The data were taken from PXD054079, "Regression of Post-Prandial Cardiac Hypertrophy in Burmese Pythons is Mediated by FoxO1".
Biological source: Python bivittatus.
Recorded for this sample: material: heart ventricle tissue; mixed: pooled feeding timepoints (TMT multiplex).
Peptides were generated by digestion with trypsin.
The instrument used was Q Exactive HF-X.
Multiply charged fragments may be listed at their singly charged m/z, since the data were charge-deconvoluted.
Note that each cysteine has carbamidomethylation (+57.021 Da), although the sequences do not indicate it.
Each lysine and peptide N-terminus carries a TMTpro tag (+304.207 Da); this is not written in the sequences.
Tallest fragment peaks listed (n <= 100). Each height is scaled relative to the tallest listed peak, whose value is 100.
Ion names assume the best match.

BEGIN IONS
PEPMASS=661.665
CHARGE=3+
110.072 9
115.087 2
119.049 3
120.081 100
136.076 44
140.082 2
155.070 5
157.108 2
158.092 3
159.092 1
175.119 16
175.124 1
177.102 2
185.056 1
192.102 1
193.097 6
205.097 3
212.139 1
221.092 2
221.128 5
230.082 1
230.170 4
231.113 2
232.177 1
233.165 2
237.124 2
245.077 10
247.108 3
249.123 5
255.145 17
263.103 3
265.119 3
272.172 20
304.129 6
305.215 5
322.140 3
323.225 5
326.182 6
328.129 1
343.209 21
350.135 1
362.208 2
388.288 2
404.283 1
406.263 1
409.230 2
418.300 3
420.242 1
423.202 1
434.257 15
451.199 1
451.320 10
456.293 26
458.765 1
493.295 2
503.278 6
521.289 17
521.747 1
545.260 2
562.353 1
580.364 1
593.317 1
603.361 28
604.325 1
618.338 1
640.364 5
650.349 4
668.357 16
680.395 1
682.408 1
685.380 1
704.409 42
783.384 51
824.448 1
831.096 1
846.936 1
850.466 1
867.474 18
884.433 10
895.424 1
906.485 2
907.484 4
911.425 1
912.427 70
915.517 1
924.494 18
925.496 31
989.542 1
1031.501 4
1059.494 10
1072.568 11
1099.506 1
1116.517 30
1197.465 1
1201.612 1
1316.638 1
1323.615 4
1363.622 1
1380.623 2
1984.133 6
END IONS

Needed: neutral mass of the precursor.
The expression (m/z − 1.00728) × 3 evaluates to 1981.973 Da.

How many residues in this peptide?
It has 14 residues.

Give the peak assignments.
y1 +R (175.119), y2 +P (272.172), y3 +A (343.209), y4 +L (456.293), y5 +F (603.361), y6 +T (704.409), y7 +Y (867.474), y8 +G (924.494), b1 +E (434.257), b2 +S (521.289), b3 +F (668.357), b4 +D (783.384), b5 +E (912.427), b6 +F (1059.494), b7 +G (1116.517), b9 +YT (1380.623), y1-H2O (157.108), y1-NH3 (158.092), y2-NH3 (255.145), y3-NH3 (326.182), y8-H2O (906.485), b2-H2O (503.278), b3-H2O (650.349), a1 (406.263), a2 (493.295), a3 (640.364), a5 (884.433), a6 (1031.501), int(FG-CO) (177.102), int(GY-CO) (193.097), int(FG) (205.097), int(GY) (221.092), int(TF-CO) (221.128), int(TF-H2O) (231.113), int(YT-CO) (237.124), int(DE) (245.077), int(YT-H2O) (247.108), int(TF) (249.123), int(FD) (263.103), int(YT) (265.119), int(GYT-H2O) (304.129), int(GYT) (322.140), int(SFD) (350.135), int(TFL) (362.208), imm(F) (120.081), imm(Y) (136.076), cleaved tag (305.215)

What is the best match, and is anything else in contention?
ESFDEFGYTFLAPR (confident)

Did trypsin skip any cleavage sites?
None were missed.

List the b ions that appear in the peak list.
b1, b2, b3, b4, b5, b6, b7 and b9.

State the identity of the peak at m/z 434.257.
m/z 434.257 is due to b1, that is, the first residue (E), charge 1+.